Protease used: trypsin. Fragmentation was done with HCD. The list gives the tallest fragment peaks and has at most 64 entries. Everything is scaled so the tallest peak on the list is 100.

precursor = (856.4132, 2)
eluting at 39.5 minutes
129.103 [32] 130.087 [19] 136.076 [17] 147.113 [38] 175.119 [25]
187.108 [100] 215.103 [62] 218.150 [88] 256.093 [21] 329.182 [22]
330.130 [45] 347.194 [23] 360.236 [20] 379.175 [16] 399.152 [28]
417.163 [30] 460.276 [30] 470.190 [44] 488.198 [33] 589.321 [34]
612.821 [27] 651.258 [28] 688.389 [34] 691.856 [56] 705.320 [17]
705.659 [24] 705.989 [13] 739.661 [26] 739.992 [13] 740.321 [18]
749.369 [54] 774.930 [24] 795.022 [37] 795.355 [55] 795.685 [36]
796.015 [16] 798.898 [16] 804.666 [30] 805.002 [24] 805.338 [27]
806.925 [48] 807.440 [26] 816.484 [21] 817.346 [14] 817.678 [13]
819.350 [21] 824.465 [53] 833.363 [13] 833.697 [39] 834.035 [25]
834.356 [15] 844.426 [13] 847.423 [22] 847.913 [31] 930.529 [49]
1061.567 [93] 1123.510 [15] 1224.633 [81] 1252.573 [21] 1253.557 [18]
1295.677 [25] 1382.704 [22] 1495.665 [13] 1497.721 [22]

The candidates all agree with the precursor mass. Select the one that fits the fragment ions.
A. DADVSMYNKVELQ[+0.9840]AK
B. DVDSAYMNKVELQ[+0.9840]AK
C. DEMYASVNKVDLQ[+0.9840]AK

Best fit: B
Looking at matched b and y ions, we get 14 for A, 23 for B and 6 for C.

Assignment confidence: very strong, 99%
Annotated peaks:
* 147.113 = y1 +K
* 218.150 = y2 +A
* 347.194 = y3 +Q[+0.9840]
* 460.276 = y4 +L
* 589.321 = y5 +E
* 688.389 = y6 +V
* 816.484 = y7 +K
* 930.529 = y8 +N
* 1061.567 = y9 +M
* 1224.633 = y10 +Y
* 612.821 = y10^2+
* 1295.677 = y11 +A
* 1382.704 = y12 +S
* 691.856 = y12^2+
* 1497.721 = y13 +D
* 749.369 = y13^2+
* 798.898 = y14^2+ +V
* 215.103 = b2 +DV
* 330.130 = b3 +D
* 417.163 = b4 +S
* 488.198 = b5 +A
* 651.258 = b6 +Y
* 1123.510 = b10
* 129.103 = y1-H2O
* 130.087 = y1-NH3
* 329.182 = y3-H2O
* 399.152 = b4-H2O
* 470.190 = b5-H2O
* 187.108 = a2
* 136.076 = imm(Y)